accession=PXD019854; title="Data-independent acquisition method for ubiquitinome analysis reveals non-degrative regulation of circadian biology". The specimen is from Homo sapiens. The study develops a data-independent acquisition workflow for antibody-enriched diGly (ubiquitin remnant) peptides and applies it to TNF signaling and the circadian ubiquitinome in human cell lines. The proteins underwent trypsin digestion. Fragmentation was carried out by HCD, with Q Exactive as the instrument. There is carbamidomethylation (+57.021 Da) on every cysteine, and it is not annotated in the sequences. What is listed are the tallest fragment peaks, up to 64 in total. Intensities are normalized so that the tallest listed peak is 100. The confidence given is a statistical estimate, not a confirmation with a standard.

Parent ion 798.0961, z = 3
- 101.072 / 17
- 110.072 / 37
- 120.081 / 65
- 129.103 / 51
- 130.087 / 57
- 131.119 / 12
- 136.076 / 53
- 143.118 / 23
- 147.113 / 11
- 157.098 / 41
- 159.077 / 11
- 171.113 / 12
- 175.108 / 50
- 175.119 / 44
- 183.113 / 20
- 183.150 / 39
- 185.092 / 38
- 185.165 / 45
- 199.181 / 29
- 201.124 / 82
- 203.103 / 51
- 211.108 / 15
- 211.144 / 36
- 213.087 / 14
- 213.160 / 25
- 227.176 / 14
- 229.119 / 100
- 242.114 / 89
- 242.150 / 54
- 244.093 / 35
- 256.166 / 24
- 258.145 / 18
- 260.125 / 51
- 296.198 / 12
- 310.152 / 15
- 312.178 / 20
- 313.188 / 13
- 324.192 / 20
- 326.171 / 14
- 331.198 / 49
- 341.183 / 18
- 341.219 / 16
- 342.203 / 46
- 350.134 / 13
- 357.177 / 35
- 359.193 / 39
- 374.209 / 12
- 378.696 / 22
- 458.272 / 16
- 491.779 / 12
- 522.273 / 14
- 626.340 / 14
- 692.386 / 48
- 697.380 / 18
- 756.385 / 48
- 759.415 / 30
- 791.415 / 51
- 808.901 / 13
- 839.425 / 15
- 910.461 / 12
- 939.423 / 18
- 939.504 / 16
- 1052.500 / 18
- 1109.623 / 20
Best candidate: EVIIDQLPDLM[Oxidation]GLK[GG]ATNVHR - 90%
Modified residues: oxidation on M11 and a diglycine remnant of ubiquitin on K14
Mass error: +3.5 ppm
Share of listed intensity explained: 29%
Bond coverage: 9 of 19
Protein's organism: Homo sapiens
Observed mass: 2391.266 Da
Fragment ions: 101.072 imm. Q; 110.072 imm. H; 175.119 y(1); 201.124 a(2); 211.108 b(2)-H2O; 229.119 b(2); 312.178 y(2); 324.192 b(3)-H2O; 326.171 int(LPD); 342.203 b(3); 357.177 int(IDQ); 626.340 y(5); 697.380 y(6); 759.415 y(13)-CH4SO^2; 791.415 y(13)^2; 939.504 y(7); 1109.623 y(9)
Probable second peptide in the scan: TTGVVLDSGDGVTHAVPIYEGFAM[Oxidation]PHSIM[Oxidation]R (4+, m/z 798.14): 203.103 b(2); 260.125 b(3); 359.193 b(4); 522.273 y(4); 756.385 y(6)